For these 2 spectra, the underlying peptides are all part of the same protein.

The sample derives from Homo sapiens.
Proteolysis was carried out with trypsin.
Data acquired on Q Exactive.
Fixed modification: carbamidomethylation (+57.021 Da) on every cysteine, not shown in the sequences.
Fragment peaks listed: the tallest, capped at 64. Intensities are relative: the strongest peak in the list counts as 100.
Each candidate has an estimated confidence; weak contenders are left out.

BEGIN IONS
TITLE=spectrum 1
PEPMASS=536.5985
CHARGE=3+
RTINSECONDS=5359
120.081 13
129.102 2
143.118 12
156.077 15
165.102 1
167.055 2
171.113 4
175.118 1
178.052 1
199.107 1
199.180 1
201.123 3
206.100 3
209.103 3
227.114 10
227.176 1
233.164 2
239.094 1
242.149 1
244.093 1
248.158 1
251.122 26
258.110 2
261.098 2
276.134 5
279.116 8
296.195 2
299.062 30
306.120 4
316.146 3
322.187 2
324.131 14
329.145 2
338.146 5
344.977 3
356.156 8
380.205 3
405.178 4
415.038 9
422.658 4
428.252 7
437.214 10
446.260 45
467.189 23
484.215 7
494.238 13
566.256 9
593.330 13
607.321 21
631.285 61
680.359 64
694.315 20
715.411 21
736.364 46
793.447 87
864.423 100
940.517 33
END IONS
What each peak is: 120.081: immonium F; 143.118: a2; 156.077: y1; 171.113: b2; 209.103: y2-H2O; 227.114: y2; 242.149: internal QI; 258.110: internal EQ; 276.134: internal FQ; 316.146: y5²⁺; 322.187: internal AHL; 324.131: internal DAH; 329.145: internal QEA; 338.146: y3-H2O; 356.156: y3; 405.178: internal FQE; 437.214: internal LDAH; 467.189: y4-NH3; 484.215: y4; 494.238: b5; 607.321: b6; 631.285: y5; 736.364: b7; 864.423: b8
Top candidate: GLDAHLEQIFQEAH
Chance of being right: 0.99

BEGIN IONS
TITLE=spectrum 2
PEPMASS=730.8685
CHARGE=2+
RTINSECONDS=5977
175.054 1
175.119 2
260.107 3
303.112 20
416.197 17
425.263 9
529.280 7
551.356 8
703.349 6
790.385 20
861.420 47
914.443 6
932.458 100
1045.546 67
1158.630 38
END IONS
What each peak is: 175.054: b1; 175.119: y1; 303.112: b2; 416.197: b3; 425.263: y3; 529.280: b4; 703.349: y5; 790.385: y6; 861.420: y7; 914.443: y8-H2O; 932.458: y8; 1045.546: y9; 1158.630: y10
Top candidate: [Carbamyl]-MQLLAASYDLHR
Chance of being right: 0.85

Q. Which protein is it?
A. Spectrin beta chain, erythrocytic (SPTB, P11277).